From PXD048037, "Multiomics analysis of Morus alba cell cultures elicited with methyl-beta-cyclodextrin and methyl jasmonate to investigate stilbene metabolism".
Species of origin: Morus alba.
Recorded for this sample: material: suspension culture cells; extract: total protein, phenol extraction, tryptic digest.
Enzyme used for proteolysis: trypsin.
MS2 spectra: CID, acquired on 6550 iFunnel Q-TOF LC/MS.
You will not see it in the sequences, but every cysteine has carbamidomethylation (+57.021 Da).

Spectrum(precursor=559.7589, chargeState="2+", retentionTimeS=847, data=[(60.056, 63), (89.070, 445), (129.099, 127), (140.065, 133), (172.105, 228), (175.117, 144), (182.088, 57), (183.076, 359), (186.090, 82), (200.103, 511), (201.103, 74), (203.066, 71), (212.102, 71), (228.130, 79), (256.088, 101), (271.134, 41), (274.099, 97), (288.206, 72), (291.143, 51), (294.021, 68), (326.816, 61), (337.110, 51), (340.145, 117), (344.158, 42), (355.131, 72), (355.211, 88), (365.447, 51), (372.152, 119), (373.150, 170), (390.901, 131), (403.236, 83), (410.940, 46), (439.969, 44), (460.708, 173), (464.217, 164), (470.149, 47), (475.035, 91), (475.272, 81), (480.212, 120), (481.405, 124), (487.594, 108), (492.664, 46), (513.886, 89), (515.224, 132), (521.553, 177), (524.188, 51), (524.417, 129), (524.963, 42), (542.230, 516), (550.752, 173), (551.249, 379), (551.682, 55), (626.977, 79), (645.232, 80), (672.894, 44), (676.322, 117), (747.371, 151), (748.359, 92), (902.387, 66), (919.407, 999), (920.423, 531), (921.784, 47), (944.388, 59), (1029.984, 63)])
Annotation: y1 (175.117); y3 (403.236); y6 (676.322); y7 (747.371); y9 (919.407); b2 (200.103); b4 (372.152); b10 (944.388); y9-NH3 (902.387); y10-H2O++ (515.224); b2-NH3 (183.076); b4-NH3 (355.131); a2 (172.105); a4 (344.158); precursor-H2O++ (550.752); precursor-NH3++ (551.249); internal DS (203.066)
Best candidate: AQGDADSALDR
Confidence in the match: 99%
Elemental formula: C43H71N15O20
Precursor error: +2.9 ppm
Share of listed intensity explained: 41%
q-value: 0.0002
Neutral mass: 1117.503 Da
Order not fixed by the main ion series: A1-Q2, G3-D4, D6-A8, L9-D10